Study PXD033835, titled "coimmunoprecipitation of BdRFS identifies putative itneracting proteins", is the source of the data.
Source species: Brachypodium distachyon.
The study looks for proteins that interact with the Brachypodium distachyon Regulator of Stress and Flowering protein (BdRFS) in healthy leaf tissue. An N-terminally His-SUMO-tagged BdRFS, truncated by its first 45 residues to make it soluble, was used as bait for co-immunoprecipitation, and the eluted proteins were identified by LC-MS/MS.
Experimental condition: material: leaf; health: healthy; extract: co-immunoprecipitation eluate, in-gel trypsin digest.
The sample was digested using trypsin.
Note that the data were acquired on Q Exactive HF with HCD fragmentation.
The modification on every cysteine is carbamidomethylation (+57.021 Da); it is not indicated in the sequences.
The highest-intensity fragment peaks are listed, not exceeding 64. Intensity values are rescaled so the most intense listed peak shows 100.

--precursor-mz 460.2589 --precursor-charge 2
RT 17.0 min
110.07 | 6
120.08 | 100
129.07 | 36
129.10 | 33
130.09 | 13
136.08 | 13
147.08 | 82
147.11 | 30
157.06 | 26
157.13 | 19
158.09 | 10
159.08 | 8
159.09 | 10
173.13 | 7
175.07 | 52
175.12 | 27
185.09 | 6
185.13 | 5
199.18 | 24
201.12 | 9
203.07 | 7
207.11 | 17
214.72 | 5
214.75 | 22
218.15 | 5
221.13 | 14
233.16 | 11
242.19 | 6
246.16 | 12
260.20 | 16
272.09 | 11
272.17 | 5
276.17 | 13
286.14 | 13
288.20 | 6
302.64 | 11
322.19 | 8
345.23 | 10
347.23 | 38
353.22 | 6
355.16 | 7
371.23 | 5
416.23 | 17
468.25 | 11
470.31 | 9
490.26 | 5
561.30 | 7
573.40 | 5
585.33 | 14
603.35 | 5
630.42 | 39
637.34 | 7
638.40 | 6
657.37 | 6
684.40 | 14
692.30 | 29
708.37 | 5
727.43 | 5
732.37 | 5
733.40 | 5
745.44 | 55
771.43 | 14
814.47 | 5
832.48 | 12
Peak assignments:
147.08  a2
745.44  y7
175.07  b2
630.42  y6
347.23  y3
129.10  y1-H2O
147.11  y1
157.06  b2-H2O
260.20  y2
286.14  DGL internal
130.09  y1-NH3
832.48  y8
272.09  b3-H2O
242.19  y2-H2O
573.40  y5
371.23  GLLS internal
727.43  y7-H2O
814.47  y8-H2O
Peptide: SSDGLLSLK
Confidence in the match: firm, 99%
Other contenders: none
Mass error: +1.1 ppm | From protein: Glutathione reductase (LOC100834653, I1H9E5) | Position in protein: 317-325 | Residues whose order the peaks leave open: none